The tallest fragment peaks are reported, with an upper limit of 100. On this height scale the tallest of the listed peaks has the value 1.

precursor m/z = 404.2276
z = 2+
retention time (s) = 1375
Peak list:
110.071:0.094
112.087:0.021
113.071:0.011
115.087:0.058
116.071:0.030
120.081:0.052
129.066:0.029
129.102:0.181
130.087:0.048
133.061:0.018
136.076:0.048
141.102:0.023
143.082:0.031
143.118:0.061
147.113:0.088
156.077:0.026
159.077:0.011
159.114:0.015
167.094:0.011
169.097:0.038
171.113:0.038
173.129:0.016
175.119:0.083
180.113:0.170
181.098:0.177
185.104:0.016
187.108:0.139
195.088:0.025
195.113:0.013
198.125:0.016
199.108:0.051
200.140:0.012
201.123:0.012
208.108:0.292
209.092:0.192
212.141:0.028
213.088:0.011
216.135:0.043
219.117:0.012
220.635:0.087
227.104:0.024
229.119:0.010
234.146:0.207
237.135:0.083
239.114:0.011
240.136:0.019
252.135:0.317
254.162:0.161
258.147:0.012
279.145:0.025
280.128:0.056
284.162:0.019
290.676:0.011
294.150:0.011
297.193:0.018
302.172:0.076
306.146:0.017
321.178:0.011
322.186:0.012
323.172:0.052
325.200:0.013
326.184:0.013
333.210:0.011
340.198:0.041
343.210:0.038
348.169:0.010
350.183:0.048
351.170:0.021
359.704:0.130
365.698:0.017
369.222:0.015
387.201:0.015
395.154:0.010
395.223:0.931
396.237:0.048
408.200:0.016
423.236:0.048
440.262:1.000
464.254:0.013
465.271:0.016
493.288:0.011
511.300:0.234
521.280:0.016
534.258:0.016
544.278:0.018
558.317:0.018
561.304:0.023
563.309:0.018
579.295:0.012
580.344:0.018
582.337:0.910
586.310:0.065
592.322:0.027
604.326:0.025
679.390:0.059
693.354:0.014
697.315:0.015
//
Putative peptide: QPAAPRPA
Confidence: secure, 99%
Other candidates: none
PTMs: none
Monoisotopic mass: 806.4399 Da
Bond coverage: 7 of 7
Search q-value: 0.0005
Cleavage: one end was not made by the enzyme
Order not shown by the fragments: none
Peak labels: 187.108 [y2]; 343.210 [y3]; 440.262 [y4]; 220.635 [y4^2]; 511.300 [y5]; 582.337 [y6]; 679.390 [y7]; 340.198 [y7^2]; 359.704 [b7^2]; 169.097 [y2-H2O]; 325.200 [y3-H2O]; 326.184 [y3-NH3]; 423.236 [y4-NH3]; 208.108 [b2-H2O]; 209.092 [b2-NH3]; 279.145 [b3-H2O]; 280.128 [b3-NH3]; 350.183 [b4-H2O]; 351.170 [b4-NH3]; 604.326 [b6-NH3]; 302.172 [b6-H2O^2]; 198.125 [a2]; 395.223 [precursor-H2O^2]; 115.087 [internal AA-CO]; 143.082 [internal AA]; 240.136 [internal PAA]; 254.162 [internal PR]; 396.237 [internal AAPR]; 493.288 [internal PAAPR]; 112.087 [imm. R-NH3]

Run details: Sampled organism(s): Danio rerio. Digested with trypsin. Spectra were recorded on Orbitrap Exploris 480 using HCD fragmentation.